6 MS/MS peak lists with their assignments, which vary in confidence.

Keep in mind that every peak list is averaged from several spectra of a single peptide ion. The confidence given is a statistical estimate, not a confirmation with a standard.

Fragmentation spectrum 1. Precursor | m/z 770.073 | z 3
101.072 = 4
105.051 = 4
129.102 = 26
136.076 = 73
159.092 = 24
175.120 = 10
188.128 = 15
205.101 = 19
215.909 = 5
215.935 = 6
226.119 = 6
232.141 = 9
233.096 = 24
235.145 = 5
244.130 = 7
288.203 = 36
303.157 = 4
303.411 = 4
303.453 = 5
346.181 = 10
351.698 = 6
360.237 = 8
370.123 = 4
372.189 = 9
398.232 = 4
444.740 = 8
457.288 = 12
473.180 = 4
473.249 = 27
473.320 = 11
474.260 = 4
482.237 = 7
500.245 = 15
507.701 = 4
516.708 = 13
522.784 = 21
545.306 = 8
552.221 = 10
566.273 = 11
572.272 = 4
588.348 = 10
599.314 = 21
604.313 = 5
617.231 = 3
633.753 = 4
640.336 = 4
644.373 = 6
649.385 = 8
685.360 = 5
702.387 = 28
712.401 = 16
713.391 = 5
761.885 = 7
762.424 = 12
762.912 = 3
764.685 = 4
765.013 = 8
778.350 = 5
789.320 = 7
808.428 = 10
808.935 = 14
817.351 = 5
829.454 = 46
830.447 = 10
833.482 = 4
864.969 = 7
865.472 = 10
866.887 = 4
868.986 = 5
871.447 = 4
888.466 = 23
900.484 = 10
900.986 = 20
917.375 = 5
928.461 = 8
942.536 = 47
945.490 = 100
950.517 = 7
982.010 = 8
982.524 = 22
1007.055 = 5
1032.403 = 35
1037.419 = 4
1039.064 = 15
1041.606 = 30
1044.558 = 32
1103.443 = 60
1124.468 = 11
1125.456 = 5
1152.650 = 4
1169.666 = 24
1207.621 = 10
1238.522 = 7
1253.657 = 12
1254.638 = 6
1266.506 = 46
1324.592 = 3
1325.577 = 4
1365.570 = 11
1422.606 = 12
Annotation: 136.076 = Imm-Y | 129.102 = y1-H2O | 233.096 = b2 | 900.986 = y17²⁺ 13C | 205.101 = a2 | 808.935 = y15²⁺ 13C | 900.484 = y17²⁺ | 865.472 = y16²⁺ 13C | 346.181 = b3 | 808.428 = y15²⁺ | 982.010 = y18²⁺ | 864.969 = y16²⁺ | 101.072 = Imm-Q
Best match: TMLYAINGGVDEKLKM(+15.99)QVGPK
Reliability: highly likely, 90%
Formula: C101H170N26O31S2; Order taken from the database: T1-M2, N7-K21

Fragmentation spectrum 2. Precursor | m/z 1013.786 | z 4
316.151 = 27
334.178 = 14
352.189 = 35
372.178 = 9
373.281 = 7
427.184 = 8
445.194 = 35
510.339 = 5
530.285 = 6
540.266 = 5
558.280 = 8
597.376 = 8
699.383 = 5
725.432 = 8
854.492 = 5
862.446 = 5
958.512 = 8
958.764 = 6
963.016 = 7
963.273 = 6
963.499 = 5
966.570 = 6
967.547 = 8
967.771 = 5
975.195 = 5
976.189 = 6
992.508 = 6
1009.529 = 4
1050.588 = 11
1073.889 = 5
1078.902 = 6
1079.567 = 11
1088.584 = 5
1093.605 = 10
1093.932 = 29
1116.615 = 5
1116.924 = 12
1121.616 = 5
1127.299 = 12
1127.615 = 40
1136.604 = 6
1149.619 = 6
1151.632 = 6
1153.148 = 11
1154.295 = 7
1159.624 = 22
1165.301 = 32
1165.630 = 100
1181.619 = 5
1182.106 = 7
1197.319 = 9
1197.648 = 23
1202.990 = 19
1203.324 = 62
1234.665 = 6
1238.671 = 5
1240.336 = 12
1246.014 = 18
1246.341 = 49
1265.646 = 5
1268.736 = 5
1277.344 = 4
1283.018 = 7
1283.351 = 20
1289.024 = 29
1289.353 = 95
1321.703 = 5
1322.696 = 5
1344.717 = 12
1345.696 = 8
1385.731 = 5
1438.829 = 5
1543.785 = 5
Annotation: 1165.630 = y30³⁺ | 1289.353 = y33³⁺ | 1203.324 = y31³⁺ | 1246.341 = y32³⁺ | 1127.615 = y29³⁺ | 445.194 = b4 | 1093.932 = y28³⁺ | 316.151 = b3 | 372.178 = EEL internal | 558.280 = b5 | 597.376 = y5 | 725.432 = y6 | 427.184 = b4-H2O | 373.281 = y3 | 1149.619 = y20²⁺ | 530.285 = a5 | 966.570 = y8 | 1181.619 = b31³⁺ | 540.266 = b5-H2O | 510.339 = y4 | 1543.785 = b27²⁺ | 1238.671 = y11 | 1009.529 = precursor-NH3⁴⁺
Best match: SVEELNTELLN(+0.98)LLREQFNLRMQAASGQLQQSHLLK
Reliability: about even, 40%
Lower-ranked matches: SVEELN(+0.98)TELLNLLREQFNLRMQAASGQLQQSHLLK [less likely, 35%]; SVEELNTELLNLLREQFN(+0.98)LRMQAASGQLQQSHLLK [less likely, 15%]
The doubt is over which residue is modified.

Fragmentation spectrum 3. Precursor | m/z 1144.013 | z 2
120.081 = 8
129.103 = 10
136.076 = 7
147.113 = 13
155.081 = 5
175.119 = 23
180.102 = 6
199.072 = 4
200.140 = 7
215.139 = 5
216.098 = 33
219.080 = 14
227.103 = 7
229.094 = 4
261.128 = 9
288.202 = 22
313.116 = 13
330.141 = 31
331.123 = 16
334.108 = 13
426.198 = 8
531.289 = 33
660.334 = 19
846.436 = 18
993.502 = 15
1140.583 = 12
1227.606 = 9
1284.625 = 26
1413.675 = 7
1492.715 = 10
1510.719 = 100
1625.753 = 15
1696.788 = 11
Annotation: 1510.719 = y14 | 531.289 = y5 | 216.098 = b2 | 1284.625 = y12 | 175.119 = y1 | 288.202 = y2 | 660.334 = y6 | 846.436 = y8 | 331.123 = b3 | 993.502 = y9 | 1625.753 = y15 | 219.080 = M(+15.99)A internal | 334.108 = M(+15.99)AD internal | 313.116 = b3-H2O | 1140.583 = y10 | 1696.788 = y16 | 1492.715 = y14-H2O | 261.128 = LM(+15.99) internal | 1227.606 = y11 | 426.198 = b4-H2O | 120.081 = Imm-F | 1413.675 = y13 | 227.103 = PE internal | 199.072 = b2-NH3
Best match: TNN(+0.98)LM(+15.99)ADPEGSFFSVEGGEIR
Reliability: highly likely, 90%
Lower-ranked matches: TN(+0.98)NLM(+15.99)ADPEGSFFSVEGGEIR [less likely, 5%]
The doubt is over which residue is modified.
Formula: C97H147N25O37S; Order taken from the database: T1-N2, L4-M5, S14-V15, G17-E19

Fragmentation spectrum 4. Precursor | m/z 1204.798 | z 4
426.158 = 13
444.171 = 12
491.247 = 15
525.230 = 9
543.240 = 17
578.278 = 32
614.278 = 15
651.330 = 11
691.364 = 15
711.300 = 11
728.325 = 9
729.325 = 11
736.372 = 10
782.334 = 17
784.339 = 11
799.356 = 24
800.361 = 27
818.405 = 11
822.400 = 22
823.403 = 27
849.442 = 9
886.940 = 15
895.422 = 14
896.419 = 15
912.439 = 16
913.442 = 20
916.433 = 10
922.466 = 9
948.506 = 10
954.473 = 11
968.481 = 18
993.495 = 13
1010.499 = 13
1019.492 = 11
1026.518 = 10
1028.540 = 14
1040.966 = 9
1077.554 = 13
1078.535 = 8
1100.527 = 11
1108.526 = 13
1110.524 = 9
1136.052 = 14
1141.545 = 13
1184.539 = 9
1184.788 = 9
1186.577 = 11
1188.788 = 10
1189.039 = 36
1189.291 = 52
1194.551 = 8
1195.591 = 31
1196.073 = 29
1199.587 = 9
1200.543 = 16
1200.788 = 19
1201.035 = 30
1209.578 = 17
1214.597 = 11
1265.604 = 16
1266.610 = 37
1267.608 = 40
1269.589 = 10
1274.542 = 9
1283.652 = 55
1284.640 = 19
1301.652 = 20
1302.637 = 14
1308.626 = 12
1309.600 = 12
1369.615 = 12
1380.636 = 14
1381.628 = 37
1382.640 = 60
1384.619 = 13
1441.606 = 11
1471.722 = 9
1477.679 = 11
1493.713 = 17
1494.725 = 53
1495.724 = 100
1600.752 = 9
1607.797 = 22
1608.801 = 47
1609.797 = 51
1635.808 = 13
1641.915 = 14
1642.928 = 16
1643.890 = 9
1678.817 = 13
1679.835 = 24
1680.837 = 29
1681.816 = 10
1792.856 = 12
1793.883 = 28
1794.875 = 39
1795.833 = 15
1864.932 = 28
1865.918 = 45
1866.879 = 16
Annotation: 1283.652 = y12-H2O | 1189.291 = precursor-CH4SO⁴⁺ 13C2 | 1266.610 = b22-NH3²⁺ | 1189.039 = precursor-CH4SO⁴⁺ 13C | 1201.035 = b21-NH3²⁺ | 800.361 = y22³⁺ | 1607.797 = a15 | 1301.652 = y12 | 1200.788 = precursor-NH3⁴⁺ 13C | 1284.640 = y12-NH3 | 968.481 = b17²⁺ | 1209.578 = b21²⁺ | 1200.543 = precursor-NH3⁴⁺ | 886.940 = b16²⁺ | 491.247 = y14³⁺ | 1136.052 = b20²⁺ | 1302.637 = y12 13C | 1380.636 = b25-H2O²⁺ | 1010.499 = b18-NH3²⁺ | 1077.554 = y10 | 1635.808 = b15 | 1308.626 = b12 | 818.405 = b15²⁺ | 1214.597 = y11 | 1100.527 = b19²⁺ | 651.330 = y12²⁺ | 1188.788 = precursor-CH4SO⁴⁺ | 736.372 = y14²⁺ | 948.506 = y9 | 1471.722 = y14 | 849.442 = y8 | 1600.752 = y15
Best match: TLAAQFNRPGHDIVDHYTYAFMGDGC(+57.02)MM(+15.99)EGISHEVC(+57.02)SLAGTLK
Reliability: less likely, 30%
Lower-ranked matches: TLAAQFNRPGHDIVDHYTYAFMGDGC(+57.02)M(+15.99)MEGISHEVC(+57.02)SLAGTLK [less likely, 30%]; TLAAQFNRPGHDIVDHYTYAFM(+15.99)GDGC(+57.02)MMEGISHEVC(+57.02)SLAGTLK [less likely, 30%]
The doubt is over which residue is modified.

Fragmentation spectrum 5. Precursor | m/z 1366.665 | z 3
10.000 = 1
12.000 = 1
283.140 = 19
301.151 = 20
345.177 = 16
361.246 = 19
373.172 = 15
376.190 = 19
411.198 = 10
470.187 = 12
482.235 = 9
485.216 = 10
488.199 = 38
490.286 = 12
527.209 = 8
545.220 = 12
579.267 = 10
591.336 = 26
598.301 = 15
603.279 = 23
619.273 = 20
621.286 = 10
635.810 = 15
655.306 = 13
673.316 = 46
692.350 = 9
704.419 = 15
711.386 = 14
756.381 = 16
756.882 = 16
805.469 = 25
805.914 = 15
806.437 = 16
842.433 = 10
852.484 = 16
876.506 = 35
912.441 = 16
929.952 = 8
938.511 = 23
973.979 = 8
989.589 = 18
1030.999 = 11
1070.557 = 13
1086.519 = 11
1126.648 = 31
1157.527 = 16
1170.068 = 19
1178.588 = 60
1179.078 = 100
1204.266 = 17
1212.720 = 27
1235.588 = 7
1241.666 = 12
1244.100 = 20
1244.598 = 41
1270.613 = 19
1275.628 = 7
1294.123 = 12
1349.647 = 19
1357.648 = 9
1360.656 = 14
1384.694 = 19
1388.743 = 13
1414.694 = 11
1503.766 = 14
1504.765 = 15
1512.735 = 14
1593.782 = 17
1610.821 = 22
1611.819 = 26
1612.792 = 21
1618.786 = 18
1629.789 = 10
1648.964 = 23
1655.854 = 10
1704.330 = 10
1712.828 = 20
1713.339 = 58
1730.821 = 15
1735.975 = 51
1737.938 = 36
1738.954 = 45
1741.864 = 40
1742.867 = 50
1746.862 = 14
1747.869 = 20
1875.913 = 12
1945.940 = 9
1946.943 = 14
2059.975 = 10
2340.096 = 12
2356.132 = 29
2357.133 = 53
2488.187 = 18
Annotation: 1179.078 = y21²⁺ | 1713.339 = y32²⁺ | 2357.133 = y21 | 1742.867 = b18 13C | 673.316 = b7 | 1244.598 = y22²⁺ | 1741.864 = b18 | 488.199 = b5 | 876.506 = y8 | 1126.648 = y10 | 1611.819 = b17 13C | 591.336 = y5 | 805.469 = y7 | 1610.821 = b17 | 1747.869 = y15 13C | 301.151 = DGK internal | 1270.613 = b14 | 361.246 = y3 | 1170.068 = y21-H2O²⁺ | 1349.647 = y24-NH3²⁺ | 2488.187 = y22 | 989.589 = y9 | 1618.786 = y14 | 1593.782 = y29²⁺ | 756.882 = b16²⁺ 13C | 345.177 = a4 | 912.441 = b10 | 1157.527 = b13 | 756.381 = b16²⁺ | 373.172 = b4 | 1504.765 = y13 13C | 704.419 = y6 | 805.914 = b17²⁺ | 635.810 = b14²⁺ | 1746.862 = y15 | 1946.943 = y17 13C | 1503.766 = y13 | 1360.656 = precursor-H2O³⁺ | 1388.743 = y12 | 655.306 = b7-H2O | 1241.666 = y11 | 1294.123 = y23²⁺ | 2340.096 = y21-NH3 | 545.220 = b6 | 470.187 = b5-H2O | 490.286 = y4 | 1030.999 = y18²⁺ | 1414.694 = y25²⁺ | 1086.519 = y19-NH3²⁺ | 485.216 = PAAGGM internal | 1704.330 = y32-H2O²⁺ | 579.267 = b13²⁺ | 692.350 = b15²⁺ | 1945.940 = y17 | 527.209 = b6-H2O | 1275.628 = y36³⁺ | 1235.588 = y22-H2O²⁺
Best match: TGDVDGKPAAGGMLLQVMPAQN(+0.98)AQQDDFDHLATLTETIK
Reliability: highly likely, 95%
Formula: C175H281N47O62S2; Order taken from the database: T1-D3, P8-A10, G11-M13, P19-Q21, A23-Q24, T37-K39

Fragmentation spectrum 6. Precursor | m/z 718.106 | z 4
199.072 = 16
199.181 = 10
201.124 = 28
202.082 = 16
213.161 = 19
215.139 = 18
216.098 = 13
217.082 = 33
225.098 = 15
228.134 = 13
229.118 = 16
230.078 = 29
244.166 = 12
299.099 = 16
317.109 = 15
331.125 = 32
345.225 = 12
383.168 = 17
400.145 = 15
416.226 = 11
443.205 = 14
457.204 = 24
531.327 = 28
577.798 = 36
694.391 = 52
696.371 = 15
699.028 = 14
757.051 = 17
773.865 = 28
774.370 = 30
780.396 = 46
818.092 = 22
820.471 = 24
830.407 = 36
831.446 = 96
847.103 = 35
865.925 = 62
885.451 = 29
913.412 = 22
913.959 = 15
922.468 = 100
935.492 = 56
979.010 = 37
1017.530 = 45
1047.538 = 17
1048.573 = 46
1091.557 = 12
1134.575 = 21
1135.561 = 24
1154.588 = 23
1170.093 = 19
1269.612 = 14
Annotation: 922.468 = y15²⁺ | 831.446 = y7 | 865.925 = y14²⁺ | 694.391 = y6 | 1017.530 = y8 | 979.010 = y16²⁺ | 577.798 = y9²⁺ | 830.407 = y13²⁺ | 847.103 = y22³⁺ | 331.125 = b3 | 774.370 = y12²⁺ 13C | 230.078 = NN(+0.98) internal | 885.451 = y23³⁺ | 773.865 = y12²⁺ | 531.327 = y5 | 201.124 = SI internal | 457.204 = b9²⁺ | 1154.588 = y9 | 913.412 = b9 | 818.092 = y21³⁺ | 1134.575 = y19²⁺ | 1170.093 = y20²⁺ | 383.168 = ASSH internal | 1047.538 = y17²⁺ | 199.072 = b2-NH3 | 299.099 = NN(+0.98)S-H2O internal | 202.082 = NN(+0.98)-CO internal | 317.109 = NN(+0.98)S internal | 400.145 = b4-H2O | 225.098 = SH internal | 913.959 = y15-NH3²⁺ | 1269.612 = y10 | 228.134 = LN internal | 216.098 = b2 | 345.225 = y3 | 416.226 = y7²⁺
Best match: TNN(+0.98)SIASSHILALNYDHWHYSVVAR
Reliability: more likely than not, 80%
Lower-ranked matches: TN(+0.98)NSIASSHILALNYDHWHYSVVAR [less likely, 20%]
The doubt is over which residue is modified.

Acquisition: The sample analysed here came from Escherichia coli. Tandem mass spectra were obtained by HCD.